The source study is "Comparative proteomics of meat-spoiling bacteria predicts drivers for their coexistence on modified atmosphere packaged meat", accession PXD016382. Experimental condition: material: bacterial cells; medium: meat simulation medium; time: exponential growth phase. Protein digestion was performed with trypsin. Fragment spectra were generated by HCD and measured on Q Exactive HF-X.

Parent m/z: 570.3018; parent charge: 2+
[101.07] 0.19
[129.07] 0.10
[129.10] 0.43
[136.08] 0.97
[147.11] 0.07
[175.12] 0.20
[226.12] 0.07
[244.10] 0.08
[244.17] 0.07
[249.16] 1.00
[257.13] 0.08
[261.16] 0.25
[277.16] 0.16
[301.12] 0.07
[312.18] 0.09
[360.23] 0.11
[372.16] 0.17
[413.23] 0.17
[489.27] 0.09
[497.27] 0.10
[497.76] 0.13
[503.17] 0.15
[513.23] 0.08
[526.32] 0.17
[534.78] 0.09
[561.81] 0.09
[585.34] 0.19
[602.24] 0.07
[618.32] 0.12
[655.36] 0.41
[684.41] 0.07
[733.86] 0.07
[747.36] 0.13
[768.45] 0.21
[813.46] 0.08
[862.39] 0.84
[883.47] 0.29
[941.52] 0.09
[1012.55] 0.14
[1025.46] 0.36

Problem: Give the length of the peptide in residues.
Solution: Its length is 10 residues.

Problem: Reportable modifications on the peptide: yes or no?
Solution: No, nothing to report.

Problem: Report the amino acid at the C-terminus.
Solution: Arginine, symbol R.

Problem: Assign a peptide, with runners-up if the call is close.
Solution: AGQDIELTHR
ID confidence: 0.99
Other possibilities: none found

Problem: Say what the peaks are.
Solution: 101.07 is a2, 129.07 is b2, 175.12 is y1, 257.13 is b3, 301.12 is int GQD, 312.18 is y2, 372.16 is b4, 413.23 is y3, 497.27 is y8-H2O++, 497.76 is y8-NH3++, 534.78 is y9++, 655.36 is y5, 768.45 is y6, 883.47 is y7
Likely co-fragmented peptide: IYNEEEVNK (2+, m/z 569.28): 147.11 is y1, 261.16 is y2, 277.16 is b2, 360.23 is y3, 489.27 is y4, 618.32 is y5, 747.36 is y6